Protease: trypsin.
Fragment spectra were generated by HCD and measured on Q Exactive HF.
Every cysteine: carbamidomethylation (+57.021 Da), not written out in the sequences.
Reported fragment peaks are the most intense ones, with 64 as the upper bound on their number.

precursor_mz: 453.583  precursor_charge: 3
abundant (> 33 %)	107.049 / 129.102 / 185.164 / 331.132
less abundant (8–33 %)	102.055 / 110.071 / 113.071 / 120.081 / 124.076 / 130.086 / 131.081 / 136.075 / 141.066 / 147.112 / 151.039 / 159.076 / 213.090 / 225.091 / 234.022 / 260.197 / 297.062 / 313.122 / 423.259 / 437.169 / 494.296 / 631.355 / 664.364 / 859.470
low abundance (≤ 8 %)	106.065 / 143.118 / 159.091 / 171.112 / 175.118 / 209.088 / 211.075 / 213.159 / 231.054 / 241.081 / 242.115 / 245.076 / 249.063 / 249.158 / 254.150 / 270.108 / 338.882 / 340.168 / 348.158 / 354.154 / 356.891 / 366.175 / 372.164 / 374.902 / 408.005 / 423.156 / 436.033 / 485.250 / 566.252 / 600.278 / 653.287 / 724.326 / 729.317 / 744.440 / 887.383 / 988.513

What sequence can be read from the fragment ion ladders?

Charge 3+ and m/z 453.583 put the neutral mass of the precursor at 1357.727 Da.

y ladder as read from the C-terminus, with water plus a proton (19.018) as the base:
y1 147.112: +128.094 = K
y2 260.197: +113.085 = L/I
y3 423.259: +163.062 = Y
y4 494.296: +71.037 = A
y5 631.355: +137.059 = H
y6 744.440: +113.085 = L/I
y7 859.470: +115.030 = D
y8 988.513: +129.043 = E
From the final y ion to the whole peptide (MH+): 370.22 = residues left unassigned

Partial sequence: <gap 370.22>EDLHAYLK. Leu and Ile weigh the same, so both are written L.

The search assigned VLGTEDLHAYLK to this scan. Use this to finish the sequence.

The gap of 370.22 is VLGT, calculated 370.222.
Whole peptide: calculated 1357.724 Da, measured 1357.727.

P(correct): 99%
Assigned peaks: Imm-E (102.055); Imm-H (110.071); y1-H2O (129.102); y1-NH3 (130.086); Imm-Y (136.075); y1 (147.112); a2 (185.164); b2 (213.159); y2 (260.197); DLH internal (366.175); HAY internal (372.164); y3 (423.259); LHAY internal (485.250); y4 (494.296); y5 (631.355); y6 (744.440); y7 (859.470); y8 (988.513)